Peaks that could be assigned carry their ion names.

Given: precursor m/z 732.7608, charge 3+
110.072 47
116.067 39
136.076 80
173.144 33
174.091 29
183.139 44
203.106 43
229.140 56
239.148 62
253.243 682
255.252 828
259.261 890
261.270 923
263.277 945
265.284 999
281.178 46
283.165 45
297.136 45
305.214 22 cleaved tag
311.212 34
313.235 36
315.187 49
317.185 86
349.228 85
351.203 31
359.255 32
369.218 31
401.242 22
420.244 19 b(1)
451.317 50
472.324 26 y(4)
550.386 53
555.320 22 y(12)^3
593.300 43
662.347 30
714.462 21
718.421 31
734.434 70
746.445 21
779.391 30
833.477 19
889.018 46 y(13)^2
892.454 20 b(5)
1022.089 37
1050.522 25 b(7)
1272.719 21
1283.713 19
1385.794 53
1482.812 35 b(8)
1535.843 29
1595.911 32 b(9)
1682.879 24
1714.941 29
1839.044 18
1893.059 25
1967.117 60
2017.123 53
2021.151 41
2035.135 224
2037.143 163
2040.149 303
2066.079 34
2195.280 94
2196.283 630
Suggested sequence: (+304.21)-DLETEGTK(+304.21)LELALR (confidence 0.90)
Modifications: a TMTpro tag on the N-terminus and a TMTpro tag on K8 | Formula: C84[13C]14H168N20[15N]4O31 | Bonds covered: 7 of 13 | Measured neutral mass: 2195.261 Da | Residues whose order the peaks leave open: E3-E5, G6-T7, L11-R14

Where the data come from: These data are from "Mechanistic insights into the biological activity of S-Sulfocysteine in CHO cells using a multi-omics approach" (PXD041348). Sample organism: Cricetulus griseus. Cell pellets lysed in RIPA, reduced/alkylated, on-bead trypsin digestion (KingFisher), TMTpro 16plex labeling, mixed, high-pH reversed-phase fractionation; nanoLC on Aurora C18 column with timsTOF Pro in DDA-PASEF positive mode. Experimental condition: run type: fraction series; strain: CHO-K1 GS; material: cells; extract: tryptic peptides, high pH reversed-phase fraction; fraction: fraction 3. Peptides were produced with trypsin as the protease. The peptides were measured on timsTOF Pro.